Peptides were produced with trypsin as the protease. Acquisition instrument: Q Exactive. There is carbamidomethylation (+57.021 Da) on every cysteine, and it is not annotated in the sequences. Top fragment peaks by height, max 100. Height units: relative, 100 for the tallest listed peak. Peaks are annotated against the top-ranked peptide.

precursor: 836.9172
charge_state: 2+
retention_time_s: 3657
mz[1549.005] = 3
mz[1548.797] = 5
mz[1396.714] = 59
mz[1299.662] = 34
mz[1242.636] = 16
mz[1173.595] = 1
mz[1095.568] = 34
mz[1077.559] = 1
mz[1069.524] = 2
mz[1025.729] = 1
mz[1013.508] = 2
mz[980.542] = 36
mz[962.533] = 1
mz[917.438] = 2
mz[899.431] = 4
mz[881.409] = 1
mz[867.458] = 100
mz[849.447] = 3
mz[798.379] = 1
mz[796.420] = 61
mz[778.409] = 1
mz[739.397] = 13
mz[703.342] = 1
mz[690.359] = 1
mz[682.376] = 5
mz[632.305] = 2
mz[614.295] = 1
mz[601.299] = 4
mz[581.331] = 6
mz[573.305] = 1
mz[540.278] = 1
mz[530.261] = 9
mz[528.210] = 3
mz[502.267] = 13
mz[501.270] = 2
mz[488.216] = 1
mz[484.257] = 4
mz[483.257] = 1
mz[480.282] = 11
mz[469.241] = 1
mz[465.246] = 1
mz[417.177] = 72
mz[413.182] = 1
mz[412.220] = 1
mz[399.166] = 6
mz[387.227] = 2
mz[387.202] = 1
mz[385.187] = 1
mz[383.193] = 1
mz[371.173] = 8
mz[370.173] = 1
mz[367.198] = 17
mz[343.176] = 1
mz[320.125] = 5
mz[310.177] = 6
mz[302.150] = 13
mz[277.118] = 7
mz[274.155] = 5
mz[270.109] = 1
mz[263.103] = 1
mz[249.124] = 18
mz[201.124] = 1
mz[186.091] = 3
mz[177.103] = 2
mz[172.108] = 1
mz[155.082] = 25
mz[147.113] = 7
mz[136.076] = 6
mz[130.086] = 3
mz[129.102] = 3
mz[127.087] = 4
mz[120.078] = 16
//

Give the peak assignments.
147.11,y1
310.18,y2
367.20,y3
480.28,y4
581.33,y5
682.38,y6
739.40,y7
796.42,y8
867.46,y9
980.54,y10
1095.57,y11
1242.64,y12
1299.66,y13
1396.71,y14
277.12,b2
129.10,y1-H2O
130.09,y1-NH3
778.41,y8-H2O
849.45,y9-H2O
962.53,y10-H2O
1077.56,y11-H2O
413.18,b4-H2O
249.12,a2
127.09,int. PG-CO
155.08,int. PG
263.10,int. FD
302.15,int. PGF
320.13,int. GFD
417.18,int. PGFD
530.26,int. PGFDI
601.30,int. PGFDIA
136.08,imm(Y)

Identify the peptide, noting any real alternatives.
FEPGFDIAGGTTLGYK
Certainty: 99%

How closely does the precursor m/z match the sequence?
The theoretical value, m/z 836.9145, yields a relative error of +3.2 ppm.

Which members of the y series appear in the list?
y1, y2, y3, y4, y5, y6, y7, y8, y9, y10, y11, y12, y13 and y14.

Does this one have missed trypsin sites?
No site was missed.